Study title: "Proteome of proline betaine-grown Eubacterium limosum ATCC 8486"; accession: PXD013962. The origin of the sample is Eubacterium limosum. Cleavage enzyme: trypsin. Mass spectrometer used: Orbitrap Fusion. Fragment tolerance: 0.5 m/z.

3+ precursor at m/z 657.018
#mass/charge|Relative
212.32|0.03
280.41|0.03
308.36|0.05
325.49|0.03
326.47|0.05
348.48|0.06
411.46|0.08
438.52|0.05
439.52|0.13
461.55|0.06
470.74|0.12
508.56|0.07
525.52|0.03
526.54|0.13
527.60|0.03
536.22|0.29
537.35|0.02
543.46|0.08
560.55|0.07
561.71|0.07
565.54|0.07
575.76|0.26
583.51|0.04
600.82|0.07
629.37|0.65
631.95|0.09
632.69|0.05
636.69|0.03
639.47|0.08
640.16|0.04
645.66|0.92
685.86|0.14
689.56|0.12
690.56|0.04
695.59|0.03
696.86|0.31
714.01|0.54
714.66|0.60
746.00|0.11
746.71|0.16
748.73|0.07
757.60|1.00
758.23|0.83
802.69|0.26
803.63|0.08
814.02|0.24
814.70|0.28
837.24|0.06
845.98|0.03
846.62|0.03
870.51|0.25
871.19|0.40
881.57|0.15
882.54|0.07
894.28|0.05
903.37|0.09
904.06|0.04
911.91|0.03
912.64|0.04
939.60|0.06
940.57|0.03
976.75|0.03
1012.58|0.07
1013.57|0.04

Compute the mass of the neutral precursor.
By the relation M = (m/z − 1.00728) × 3, M is 1968.032 Da.

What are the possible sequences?
QTLLSGLGEMHLEVISNK
Confidence in the match: very strong, 99%

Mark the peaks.
y9++ = 536.22 | b11-NH3++ or b11-H2O++ = 575.76 | b12-H2O++ = 631.95 | y12++ = 685.86 | y6+ = 689.56 | y6+ isotope = 690.56 | y13++ = 714.01 | b14-H2O++ = 746.00 | y14++ = 757.60 | b15-H2O++ or y7+ = 802.69 | y15++ = 814.02 | y16++ = 870.51 | b9-H2O+ = 881.57 | b9-H2O+ isotope = 882.54 | b17-H2O++ or b17-NH3++ = 903.37 | y8+ = 939.60 | y8+ isotope = 940.57

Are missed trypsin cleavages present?
No missed cleavages.